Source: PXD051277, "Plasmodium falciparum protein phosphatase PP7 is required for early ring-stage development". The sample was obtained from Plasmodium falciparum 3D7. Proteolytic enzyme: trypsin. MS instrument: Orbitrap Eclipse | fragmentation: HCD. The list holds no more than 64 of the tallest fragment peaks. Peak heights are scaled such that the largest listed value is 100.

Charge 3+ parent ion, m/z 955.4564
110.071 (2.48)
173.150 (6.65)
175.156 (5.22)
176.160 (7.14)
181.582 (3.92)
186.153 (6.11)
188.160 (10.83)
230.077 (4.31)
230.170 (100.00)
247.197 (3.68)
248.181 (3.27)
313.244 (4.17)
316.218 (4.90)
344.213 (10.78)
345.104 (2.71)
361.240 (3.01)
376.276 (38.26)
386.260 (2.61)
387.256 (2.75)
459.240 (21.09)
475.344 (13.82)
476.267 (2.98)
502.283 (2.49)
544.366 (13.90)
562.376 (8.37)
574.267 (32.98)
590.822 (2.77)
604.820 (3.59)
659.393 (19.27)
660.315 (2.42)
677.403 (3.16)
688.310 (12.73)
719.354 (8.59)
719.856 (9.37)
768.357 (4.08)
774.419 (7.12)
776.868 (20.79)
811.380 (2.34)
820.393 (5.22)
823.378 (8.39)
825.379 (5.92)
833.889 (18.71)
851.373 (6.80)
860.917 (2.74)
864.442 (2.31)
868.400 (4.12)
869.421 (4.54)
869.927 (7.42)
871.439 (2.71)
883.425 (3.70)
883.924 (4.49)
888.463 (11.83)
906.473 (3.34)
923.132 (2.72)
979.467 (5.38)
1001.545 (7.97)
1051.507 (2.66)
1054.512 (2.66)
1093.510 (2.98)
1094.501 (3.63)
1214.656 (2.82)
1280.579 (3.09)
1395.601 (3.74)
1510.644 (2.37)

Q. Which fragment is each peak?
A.
230.077: int DN
230.170: cleaved tag
316.218: a1
344.213: b1
345.104: int DDN
376.276: y1
459.240: b2
475.344: y2
544.366: y3-H3PO4
574.267: b3
604.820: b6(2+)
659.393: y4-H3PO4
660.315: a4
688.310: b4
719.354: b8(2+)
719.856: b8(2+) M+1
768.357: b9-NH3(2+)
774.419: y5-H3PO4
776.868: b9(2+)
823.378: a5
825.379: b10-NH3(2+)
833.889: b10(2+)
851.373: b5
883.425: b11(2+)
883.924: b11(2+) M+1
888.463: y6-H3PO4
1001.545: y7-H3PO4
1214.656: y9-H3PO4

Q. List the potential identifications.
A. [+229.1629]-NDDNYK[+229.1629]NDDNVINDDS[+79.9663]VK[+229.1629]
Probability: 99%

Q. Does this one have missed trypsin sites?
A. The chain stayed uncut after K6, which makes 1.

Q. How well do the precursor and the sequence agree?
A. Against the calculated m/z of 955.4567, the error is -0.3 ppm.

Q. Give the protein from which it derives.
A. Probable cytosolic iron-sulfur protein assembly protein CIAO1 homolog (PF3D7_1209400, Q8I5V5), residues 252 to 269.